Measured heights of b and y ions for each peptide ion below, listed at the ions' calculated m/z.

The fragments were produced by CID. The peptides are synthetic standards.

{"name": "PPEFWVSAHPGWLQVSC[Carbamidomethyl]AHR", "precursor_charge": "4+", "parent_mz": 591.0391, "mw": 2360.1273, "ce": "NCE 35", "moz": [175.119,181.753,192.111,195.113,210.764,272.126,286.473,312.178,315.642,324.155,324.168,365.177,383.215,386.194,405.201,429.206,437.552,471.224,483.239,506.918,526.253,535.928,543.246,568.951,603.291,607.298,630.278,630.978,655.825,657.303,680.000,696.330,724.354,729.346,729.679,752.872,755.365,756.372,759.873,803.389,816.902,843.404,857.405,866.436,909.952,914.441,945.963,970.489,1019.497,1025.486,1051.500,1094.015,1148.552,1205.574,1213.589,1310.642,1391.653], "i": [4,1,1,1,1,5,1,8,14,21,21,12,19,1,2,49,17,5,5,3,27,5,53,12,6,13,79,25,73,20,8,37,7,48,48,85,33,10,10,10,100,2,10,34,4,12,4,2,6,3,12,1,1,1,1,1,1], "label": ["y1+","y4+++","y3++","b2+","y5+++","y4++","y7+++","y2+","y5++","b3+","y8+++","y6++","y3+","y9+++","y10+++","y7++","y11+++","b4+","y12+++","y13+++","b9++","y14+++","y4+","y15+++","b11++","y10++","y5+","y16+++","y11++","b5+","y17+++","b12++","y12++","y6+","b19+++","b13++","y19+++","b6+","y13++","y14++","b14++","b7+","y7+","b15++","b16++","b8+","y16++","y8+","y17++","b18++","b9+","b19++","b10+","b11+","y10+","y11+","b12+"]}

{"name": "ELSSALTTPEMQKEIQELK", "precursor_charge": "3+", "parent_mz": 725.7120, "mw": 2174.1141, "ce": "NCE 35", "moz": [243.134,259.153,260.197,330.166,417.198,444.263,488.235,517.298,601.319,630.382,638.334,686.861,702.367,737.385,773.377,787.908,803.415,844.450,879.969,887.520,893.948,900.467,923.485,958.469,967.001,1015.578,1029.510,1146.619,1275.661,1372.714,1416.704], "i": [2,1,1,1,1,1,4,1,2,1,2,25,4,41,1,100,1,80,18,1,1,1,12,1,38,1,1,1,1,1,1], "label": ["b2+","y4++","y2+","b3+","b4+","y7++","b5+","y4+","b6+","y5+","y10++","y11++","b7+","y12++","b14++","y13++","b8+","y14++","y15++","y7+","b16++","b9+","y16++","b17++","y17++","y8+","b10+","y9+","y10+","y11+","b13+"]}

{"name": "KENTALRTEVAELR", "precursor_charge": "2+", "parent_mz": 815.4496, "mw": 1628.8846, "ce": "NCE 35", "moz": [258.145,288.203,372.188,407.233,409.224,417.246,473.235,487.275,488.283,522.278,543.817,544.273,579.336,587.351,607.330,657.357,671.852,686.881,716.394,728.394,751.402,817.441,914.505,973.543,1043.548,1086.627,1142.616,1157.664,1213.654,1342.696,1372.754,1455.780,1501.797], "i": [1,19,1,1,1,1,2,1,1,1,1,2,2,15,2,3,5,48,4,6,100,1,2,2,9,1,4,1,5,40,1,7,1], "label": ["b2+","y2+","b3+","b7++","y7++","y3+","b4+","y8++","y4+","b9++","y9++","b5+","y10++","y5+","b11++","b6+","b12++","y12++","y6+","b13++","y13++","y7+","b8+","y8+","b9+","y9+","b10+","y10+","b11+","b12+","y12+","b13+","y13+"]}

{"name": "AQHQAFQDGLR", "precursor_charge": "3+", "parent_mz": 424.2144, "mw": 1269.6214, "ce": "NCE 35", "moz": [144.605,169.085,173.116,175.119,200.103,230.629,233.114,268.632,288.203,294.659,337.162,342.167,345.224,368.193,403.711,406.196,460.251,463.709,465.220,467.741,492.220,536.258,536.270,548.762,588.310,600.299,683.326,735.378,806.416,811.385,934.474,983.433], "i": [1,1,1,6,3,1,1,6,3,13,6,40,33,21,3,40,100,24,7,4,2,33,33,3,78,1,18,20,1,1,1,1], "label": ["y2++","b3++","y3++","y1+","b2+","y4++","b4++","b5++","y2+","y5++","b3+","b6++","y3+","y6++","y7++","b7++","y4+","b8++","b4+","y8++","b9++","b5+","y9++","b10++","y5+","y10++","b6+","y6+","y7+","b7+","y8+","b9+"]}

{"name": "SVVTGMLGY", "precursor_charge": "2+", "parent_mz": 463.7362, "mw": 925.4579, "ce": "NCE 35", "moz": [182.081,187.108,239.103,286.176,352.187,387.224,444.245,483.227,540.249,575.286,641.296,688.370,740.365,745.391,839.433], "i": [79,14,100,5,60,7,29,38,2,57,13,88,18,81,1], "label": ["y1+","b2+","y2+","b3+","y3+","b4+","b5+","y4+","y5+","b6+","y6+","b7+","y7+","b8+","y8+"]}

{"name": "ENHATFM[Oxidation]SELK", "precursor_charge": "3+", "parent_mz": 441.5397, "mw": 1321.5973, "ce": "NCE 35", "moz": [147.113,195.123,226.598,238.639,244.093,260.197,277.122,312.157,350.656,381.152,385.691,389.239,436.215,452.189,467.690,476.271,532.211,540.263,553.237,588.753,597.285,623.307,700.305,770.375,847.340,1063.415,1079.519], "i": [7,1,2,3,5,23,5,25,6,3,15,24,50,1,6,100,22,6,9,15,5,62,5,4,1,1,1], "label": ["y1+","y3++","b4++","y4++","b2+","y2+","b5++","y5++","b6++","b3+","y6++","y3+","y7++","b4+","b8++","y4+","b9++","y9++","b5+","b10++","y10++","y5+","b6+","y6+","b7+","b9+","y9+"]}

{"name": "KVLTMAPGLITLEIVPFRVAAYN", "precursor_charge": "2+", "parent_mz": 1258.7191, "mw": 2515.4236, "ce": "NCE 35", "moz": [367.161,438.198,442.302,537.267,563.339,573.343,639.846,644.380,684.402,693.368,696.388,741.433,790.478,798.454,803.454,840.436,888.506,911.538,912.539,937.033,937.489,972.551,990.589,1024.622,1036.557,1040.124,1125.670,1149.641,1194.672,1238.754,1278.684,1367.797,1391.768,1480.881,1492.816,1579.949,1605.900,1677.002,1718.984,1776.005,1824.070,1873.058,1944.095,1980.172], "i": [1,1,2,1,1,9,1,42,2,3,1,3,1,3,1,2,1,16,8,8,100,1,3,24,28,3,8,19,4,10,18,11,10,18,34,53,21,1,5,6,1,99,21,1], "label": ["y3+","y4+","b4+","y5+","b11++","b5+","y11++","b6+","b13++","y6+","y12++","b7+","b15++","b8+","y14++","y7+","y16++","b9+","b17++","y17++","y8+","y18++","b18++","b10+","y9+","b19++","b11+","y10+","y22++","b12+","y11+","b13+","y12+","b14+","y13+","b15+","y14+","b16+","y15+","y16+","b17+","y17+","y18+","b18+"]}

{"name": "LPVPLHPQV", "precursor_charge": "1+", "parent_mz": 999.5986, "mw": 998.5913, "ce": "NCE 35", "moz": [310.213,343.198,407.265,480.257,520.349,593.341,657.408,690.393,754.461,789.462,882.520,886.515], "i": [1,6,2,5,2,1,95,100,2,7,16,5], "label": ["b3+","y3+","b4+","y4+","b5+","y5+","b6+","y6+","b7+","y7+","b8+","y8+"]}

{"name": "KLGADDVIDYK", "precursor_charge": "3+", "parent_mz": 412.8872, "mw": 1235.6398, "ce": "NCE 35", "moz": [121.597,147.113,213.105,242.186,243.140,269.647,299.208,310.176,319.181,350.187,370.245,376.695,406.729,425.203,434.208,464.243,469.727,485.272,498.238,538.287,554.780,600.299,637.356,699.367,752.383,812.451,867.409,927.478], "i": [1,2,2,2,9,32,2,5,8,29,2,4,3,26,1,4,1,2,1,100,2,37,2,23,1,1,1,1], "label": ["b2++","y1+","y3++","b2+","b5++","y4++","b3+","y2+","y5++","b7++","b4+","y6++","b8++","y3+","y7++","b9++","y8++","b5+","y9++","y4+","y10++","b6+","y5+","b7+","y6+","b8+","y7+","b9+"]}

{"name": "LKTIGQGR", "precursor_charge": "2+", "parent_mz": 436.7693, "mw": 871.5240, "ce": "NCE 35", "moz": [175.119,209.114,232.140,242.186,257.173,316.180,321.203,343.234,360.199,380.227,417.220,456.318,530.305,631.352,641.398,698.420,759.447], "i": [33,1,2,34,2,1,2,8,5,19,32,6,19,100,1,15,1], "label": ["y1+","y4++","y2+","b2+","b5++","y6++","b6++","b3+","y3+","y7++","y4+","b4+","y5+","y6+","b6+","b7+","y7+"]}